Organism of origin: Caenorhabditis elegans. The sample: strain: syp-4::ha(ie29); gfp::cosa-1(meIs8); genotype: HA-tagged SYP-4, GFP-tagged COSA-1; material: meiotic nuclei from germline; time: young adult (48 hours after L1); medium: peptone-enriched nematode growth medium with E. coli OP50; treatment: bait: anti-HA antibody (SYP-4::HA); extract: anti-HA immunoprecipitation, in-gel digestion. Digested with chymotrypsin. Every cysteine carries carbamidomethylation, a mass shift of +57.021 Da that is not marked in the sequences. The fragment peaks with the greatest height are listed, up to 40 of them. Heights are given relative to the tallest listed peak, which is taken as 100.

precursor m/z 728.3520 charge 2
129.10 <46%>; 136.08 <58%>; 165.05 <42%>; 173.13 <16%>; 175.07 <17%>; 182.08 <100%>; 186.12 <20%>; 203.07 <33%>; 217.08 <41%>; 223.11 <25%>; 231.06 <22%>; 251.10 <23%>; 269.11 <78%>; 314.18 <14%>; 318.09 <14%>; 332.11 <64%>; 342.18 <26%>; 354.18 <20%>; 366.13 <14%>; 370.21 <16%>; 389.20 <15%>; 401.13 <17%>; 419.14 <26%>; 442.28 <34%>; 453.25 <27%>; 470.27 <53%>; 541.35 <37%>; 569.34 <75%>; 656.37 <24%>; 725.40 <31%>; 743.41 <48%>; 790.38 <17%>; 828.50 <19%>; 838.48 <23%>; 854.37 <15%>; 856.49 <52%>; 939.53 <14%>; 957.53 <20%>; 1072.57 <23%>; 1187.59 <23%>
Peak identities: 182.08 -> y1 | 269.11 -> y2 | 470.27 -> b5 | 569.34 -> b6 | 656.37 -> b7 | 743.41 -> b8 | 856.49 -> b9 | 957.53 -> b10 | 1072.57 -> b11 | 1187.59 -> b12 | 251.10 -> y2-H2O | 366.13 -> y3-H2O | 354.18 -> b4-NH3 | 453.25 -> b5-NH3 | 725.40 -> b8-H2O | 838.48 -> b9-H2O | 939.53 -> b10-H2O | 442.28 -> a5 | 541.35 -> a6 | 828.50 -> a9 | 175.07 -> int(SS) | 203.07 -> int(DS) | 217.08 -> int(TD) | 231.06 -> int(DD) | 318.09 -> int(DDS) | 332.11 -> int(TDD) | 342.18 -> int(AGNV) | 370.21 -> int(GNVV) | 389.20 -> int(SSIT) | 419.14 -> int(TDDS) | 136.08 -> imm. Y
Best match: KAGNVVSSITDDSY
Match probability: 0.99
Molecular formula: C61H98N16O25; Monoisotopic mass: 1454.6889 Da; Explained intensity: 83%; Bonds covered: 9 of 13; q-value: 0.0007; Observed mass: 1454.689 Da; Specificity: one end was not made by the enzyme